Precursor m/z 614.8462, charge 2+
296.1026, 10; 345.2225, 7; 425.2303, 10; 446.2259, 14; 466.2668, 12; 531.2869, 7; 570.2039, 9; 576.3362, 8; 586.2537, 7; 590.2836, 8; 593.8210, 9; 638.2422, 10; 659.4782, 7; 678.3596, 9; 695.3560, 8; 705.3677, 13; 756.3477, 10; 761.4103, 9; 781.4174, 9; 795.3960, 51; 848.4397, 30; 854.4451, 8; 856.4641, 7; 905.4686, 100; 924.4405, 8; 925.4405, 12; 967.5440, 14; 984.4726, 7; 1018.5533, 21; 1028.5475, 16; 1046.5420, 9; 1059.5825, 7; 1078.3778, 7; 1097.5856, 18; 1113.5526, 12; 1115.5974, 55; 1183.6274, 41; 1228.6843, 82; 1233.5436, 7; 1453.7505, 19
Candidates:
  LPLGSGQLQSTK, 99%
Modifications: none
Molecular formula: C53H93N15O18
Theoretical neutral mass: 1227.6823 Da
Bonds covered: 6 of 11
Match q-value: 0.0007
Protein match: Solute carrier family 6, member 16 (Slc6a16, A0A1L1SR47)
Protein positions: 717-728
Residues the ladder does not order: G6-Q7, L8-K12
Ion assignments: 576.3362 -> y5, 761.4103 -> y7, 848.4397 -> y8, 905.4686 -> y9, 1018.5533 -> y10, 1115.5974 -> y11, 446.2259 -> y4-NH3, 1097.5856 -> y11-H2O, 1228.6843 -> parent

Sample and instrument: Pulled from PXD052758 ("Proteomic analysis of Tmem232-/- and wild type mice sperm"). The specimen is from Mus musculus. Experimental condition: material: sperm from caudal epididymis; time: 8 weeks old; multiplexed genotypes: Tmem232 knockout and wild type. Enzyme: trypsin. Mass spectrometer: timsTOF Pro. The software merged each recognised isotope cluster into one peak at charge 1.